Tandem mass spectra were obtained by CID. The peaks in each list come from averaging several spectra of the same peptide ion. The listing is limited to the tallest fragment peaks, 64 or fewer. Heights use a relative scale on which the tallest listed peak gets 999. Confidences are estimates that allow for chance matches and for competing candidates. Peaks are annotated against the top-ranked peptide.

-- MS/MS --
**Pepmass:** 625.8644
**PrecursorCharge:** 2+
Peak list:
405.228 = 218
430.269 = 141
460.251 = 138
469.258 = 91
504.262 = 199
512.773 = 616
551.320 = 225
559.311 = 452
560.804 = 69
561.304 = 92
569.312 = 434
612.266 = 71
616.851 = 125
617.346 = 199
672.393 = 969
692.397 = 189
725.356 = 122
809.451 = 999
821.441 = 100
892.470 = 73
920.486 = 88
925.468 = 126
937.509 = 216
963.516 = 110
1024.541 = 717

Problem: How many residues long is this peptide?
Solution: Residue count: 11.

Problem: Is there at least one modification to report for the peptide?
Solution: Negative.

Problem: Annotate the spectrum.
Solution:
405.228,y7^2+
430.269,y4
460.251,y8-H2O^2+
469.258,y8^2+
504.262,y9-NH3^2+
512.773,y9^2+
559.311,y5
560.804,y10-NH3^2+
561.304,b5-H2O
569.312,y10^2+
616.851,precursor-H2O^2+
617.346,precursor-NH3^2+
672.393,y6
692.397,b6
809.451,y7
821.441,b7
892.470,b8
920.486,y8-NH3
937.509,y8
963.516,b9
1024.541,y9

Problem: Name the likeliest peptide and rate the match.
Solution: LLSQHLEAAIR
ID confidence: secure

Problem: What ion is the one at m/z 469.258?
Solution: Identity of m/z 469.258: y8^2+ - the last 8 residues (QHLEAAIR), charge 2+.

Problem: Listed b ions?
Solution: b6, b7, b8 and b9.

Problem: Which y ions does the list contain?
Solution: y4, y5, y6, y7, y8, y9 and y10.

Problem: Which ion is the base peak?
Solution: The m/z 809.451 peak is y7, meaning the last 7 residues (HLEAAIR), charge 1+.